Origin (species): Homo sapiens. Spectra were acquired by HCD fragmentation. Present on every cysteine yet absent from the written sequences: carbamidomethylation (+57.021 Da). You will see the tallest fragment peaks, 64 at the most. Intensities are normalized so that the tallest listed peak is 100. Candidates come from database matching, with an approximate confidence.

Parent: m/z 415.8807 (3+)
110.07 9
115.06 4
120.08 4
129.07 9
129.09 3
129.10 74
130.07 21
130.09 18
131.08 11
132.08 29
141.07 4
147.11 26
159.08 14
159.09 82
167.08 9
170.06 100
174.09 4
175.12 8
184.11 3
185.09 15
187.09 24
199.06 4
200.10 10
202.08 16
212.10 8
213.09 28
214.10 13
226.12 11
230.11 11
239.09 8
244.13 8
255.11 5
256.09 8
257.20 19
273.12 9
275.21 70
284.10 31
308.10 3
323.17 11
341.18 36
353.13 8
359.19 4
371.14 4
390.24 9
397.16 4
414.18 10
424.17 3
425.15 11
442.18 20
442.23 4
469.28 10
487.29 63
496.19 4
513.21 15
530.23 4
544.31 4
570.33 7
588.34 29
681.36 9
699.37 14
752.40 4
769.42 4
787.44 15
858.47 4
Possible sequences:
  WNSAAQTPDKK, probability 99%
Modifications: none
Elemental formula: C54H84N16O18
Calculated monoisotopic mass: 1244.6149 Da
Share of listed intensity explained: 67%
Protein: Raftlin-2 (RFTN2, Q52LD8)
Location: 403-413
Neutral mass: 1244.620 Da
Order taken from the database: W1-S3
Labelled peaks: 129.10 y1-H2O | 130.09 y1-NH3 | 131.08 int SA-CO | 141.07 int SA-H2O | 147.11 y1 | 159.08 int SA | 159.09 Imm-W | 174.09 int NS-CO | 185.09 int PD-CO | 200.10 int AQ | 202.08 int NS | 212.10 int QT-H2O | 213.09 int PD | 230.11 int QT | 244.13 int DK | 255.11 int NSA-H2O | 257.20 y2-H2O | 273.12 int NSA | 275.21 y2 | 284.10 b2-NH3 | 341.18 int PDK | 371.14 b3-NH3 | 390.24 y3 | 442.18 b4-NH3 | 442.23 int TPDK | 469.28 y4-H2O | 487.29 y4 | 513.21 b5-NH3 | 530.23 b5 | 570.33 y5-H2O | 588.34 y5 | 699.37 y6-NH3 | 769.42 y7-H2O | 787.44 y7 | 858.47 y8